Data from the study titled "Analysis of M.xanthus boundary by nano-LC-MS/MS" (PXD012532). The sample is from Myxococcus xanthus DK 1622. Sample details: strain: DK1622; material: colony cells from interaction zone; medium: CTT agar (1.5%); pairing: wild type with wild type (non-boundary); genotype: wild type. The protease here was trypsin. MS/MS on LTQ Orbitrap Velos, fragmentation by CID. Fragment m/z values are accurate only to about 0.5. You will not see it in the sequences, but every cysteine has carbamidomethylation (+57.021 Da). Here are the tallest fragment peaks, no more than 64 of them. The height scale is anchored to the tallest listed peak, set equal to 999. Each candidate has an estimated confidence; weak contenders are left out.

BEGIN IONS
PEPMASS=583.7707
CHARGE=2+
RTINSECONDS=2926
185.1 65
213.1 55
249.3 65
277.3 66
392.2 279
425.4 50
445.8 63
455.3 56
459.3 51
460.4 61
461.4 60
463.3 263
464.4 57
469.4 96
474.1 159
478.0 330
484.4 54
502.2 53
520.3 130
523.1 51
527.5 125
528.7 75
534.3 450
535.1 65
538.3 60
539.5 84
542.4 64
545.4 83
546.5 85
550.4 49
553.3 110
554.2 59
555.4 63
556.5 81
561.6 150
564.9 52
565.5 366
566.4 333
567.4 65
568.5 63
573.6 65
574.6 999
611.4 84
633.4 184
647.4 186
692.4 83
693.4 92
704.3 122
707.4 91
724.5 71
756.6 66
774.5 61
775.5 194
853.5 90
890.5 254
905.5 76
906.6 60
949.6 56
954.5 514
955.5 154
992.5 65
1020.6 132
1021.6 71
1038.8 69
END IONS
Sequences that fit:
1. FEDQLAAGCR [firm, 99%]
Elemental formula: C48H75N15O17S
Precursor error: +7.1 ppm
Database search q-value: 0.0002
From protein: Ribosomal RNA small subunit methyltransferase G (rsmG, Q1CVH7)
Residues: 6-15
Taxon: Myxococcus xanthus
Peak annotations: y4 = 463.3, y5 +A = 534.3, y6 +L = 647.4, y8 +DQ = 890.5, y8++ = 445.8, b2 +FE = 277.3, b4 +DQ = 520.3, b5 +L = 633.4, b6 +A = 704.3, b9 +AGC = 992.5, b4-H2O = 502.2, a2 = 249.3, b3 or y3 = 392.2, y7 or b7 = 775.5, precursor-H2O++ = 574.6, y4 13C = 464.4, y5 13C = 535.1